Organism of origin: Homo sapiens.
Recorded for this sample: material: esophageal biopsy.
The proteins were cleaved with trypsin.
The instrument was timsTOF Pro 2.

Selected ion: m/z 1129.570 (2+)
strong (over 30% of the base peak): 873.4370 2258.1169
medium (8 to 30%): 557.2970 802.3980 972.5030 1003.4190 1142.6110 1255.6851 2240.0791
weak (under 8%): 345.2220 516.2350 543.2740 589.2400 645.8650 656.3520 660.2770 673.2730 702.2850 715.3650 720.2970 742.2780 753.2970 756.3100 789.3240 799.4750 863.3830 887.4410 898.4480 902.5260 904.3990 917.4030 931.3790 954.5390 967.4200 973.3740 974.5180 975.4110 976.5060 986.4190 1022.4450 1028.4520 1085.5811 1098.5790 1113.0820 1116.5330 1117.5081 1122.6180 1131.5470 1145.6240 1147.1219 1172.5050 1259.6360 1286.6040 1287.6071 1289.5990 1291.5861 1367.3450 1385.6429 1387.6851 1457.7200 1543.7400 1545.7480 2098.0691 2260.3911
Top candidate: GSLDDTEADVLGLVASGTPDVAR
Match confidence: 0.90
Runners-up: nothing close
Modifications: none
Monoisotopic mass: 2257.1074 Da
Explained intensity: 39%
Cleavages seen: 11 of 22
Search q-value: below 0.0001
Organism: Homo sapiens
Observed mass: 2257.125 Da
Residues whose order the peaks leave open: G1-T6, E7-A8, D9-V10, G17-T18, P19-D20, V21-R23
Explained peaks:
| m/z | ion |
|---|---|
| 345.22 | y3 |
| 557.30 | y5 |
| 589.24 | b6 |
| 715.37 | y7 |
| 789.32 | b8 |
| 802.40 | y8 |
| 873.44 | y9 |
| 972.50 | y10 |
| 1003.42 | b10 |
| 1085.58 | y11 |
| 1142.61 | y12 |
| 1255.69 | y13 |
| 1286.60 | b13 |
| 1287.61 | b13 13C |
| 1385.64 | b14 |
| 1543.74 | b16 |